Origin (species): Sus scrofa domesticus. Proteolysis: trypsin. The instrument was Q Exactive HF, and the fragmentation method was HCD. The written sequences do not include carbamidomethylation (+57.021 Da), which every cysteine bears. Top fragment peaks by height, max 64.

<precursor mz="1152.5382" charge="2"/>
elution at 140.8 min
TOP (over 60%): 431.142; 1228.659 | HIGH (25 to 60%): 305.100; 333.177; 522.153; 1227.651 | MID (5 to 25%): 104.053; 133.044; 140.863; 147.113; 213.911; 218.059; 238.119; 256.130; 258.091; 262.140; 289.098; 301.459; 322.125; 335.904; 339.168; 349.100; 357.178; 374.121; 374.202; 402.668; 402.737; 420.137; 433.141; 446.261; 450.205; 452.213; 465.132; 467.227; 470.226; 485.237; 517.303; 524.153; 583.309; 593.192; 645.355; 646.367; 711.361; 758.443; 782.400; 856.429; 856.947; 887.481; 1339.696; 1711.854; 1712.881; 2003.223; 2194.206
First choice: [Acetyl]-MMCGAPSATQPATAEIQAIADK
Probability correct: 99%
Molecular formula: C95H158N26O34S3; Calculated monoisotopic mass: 2303.0596 Da; Precursor error: +1.0 ppm; Explained intensity: 57%; Backbone bonds with an ion: 13 of 21; Order taken from the database: M1-M2, P6-Q10, P11-A14
Annotation:
* 1228.659 = y12 iso1
* 1227.651 = y12
* 522.153 = b4
* 333.177 = y3
* 305.100 = b2
* 349.100 = internal-MCG
* 485.237 = internal-PSATQ
* 470.226 = internal-PATAE
* 593.192 = b5
* 104.053 = M immonium
* 289.098 = internal-CGA
* 262.140 = y2
* 256.130 = internal-APS
* 357.178 = internal-PSAT
* 758.443 = y7
* 517.303 = y5
* 420.137 = internal-MCGA
* 238.119 = internal-APS-H2O
* 446.261 = y4
* 645.355 = y6
* 147.113 = y1
* 887.481 = y8
* 583.309 = internal-PATAEI
* 465.132 = b3
* 133.044 = C(cam) immonium